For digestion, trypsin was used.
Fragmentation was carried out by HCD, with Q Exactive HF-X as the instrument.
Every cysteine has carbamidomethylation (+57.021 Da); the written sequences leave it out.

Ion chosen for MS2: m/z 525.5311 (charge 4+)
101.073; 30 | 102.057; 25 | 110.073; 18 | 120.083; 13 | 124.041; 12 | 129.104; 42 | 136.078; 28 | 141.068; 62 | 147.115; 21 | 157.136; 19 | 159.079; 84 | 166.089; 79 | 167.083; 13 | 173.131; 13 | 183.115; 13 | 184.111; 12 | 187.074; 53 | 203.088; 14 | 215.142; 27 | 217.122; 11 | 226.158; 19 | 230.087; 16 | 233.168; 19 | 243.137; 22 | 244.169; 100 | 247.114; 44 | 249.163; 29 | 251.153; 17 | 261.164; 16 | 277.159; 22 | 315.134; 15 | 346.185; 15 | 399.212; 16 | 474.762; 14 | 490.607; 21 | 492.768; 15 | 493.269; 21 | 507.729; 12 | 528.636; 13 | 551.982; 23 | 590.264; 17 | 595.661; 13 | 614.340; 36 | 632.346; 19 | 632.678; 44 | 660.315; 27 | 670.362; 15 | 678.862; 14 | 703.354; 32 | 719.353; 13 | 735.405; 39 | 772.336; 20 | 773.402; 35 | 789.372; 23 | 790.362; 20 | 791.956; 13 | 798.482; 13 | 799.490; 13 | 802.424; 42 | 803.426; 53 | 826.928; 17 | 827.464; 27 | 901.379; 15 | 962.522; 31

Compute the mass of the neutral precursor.
Subtract 1.00728 from the m/z and multiply the result by 4: 2098.095 Da.

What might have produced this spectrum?
GEQMAILEHKPNHQLEPK (99%)

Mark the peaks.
[(244.169, "y2"), (159.079, "a2"), (187.074, "b2"), (129.104, "y1-H2O"), (735.405, "y12++"), (614.340, "y10++"), (962.522, "y8"), (101.073, "Imm-Q"), (827.464, "y14++"), (102.057, "Imm-E"), (551.982, "y14+++"), (490.607, "y12+++"), (147.115, "y1"), (226.158, "y2-H2O"), (110.073, "Imm-H"), (315.134, "b3"), (678.862, "y11++"), (719.353, "PNHQLE internal"), (791.956, "y13++"), (595.661, "y15+++")]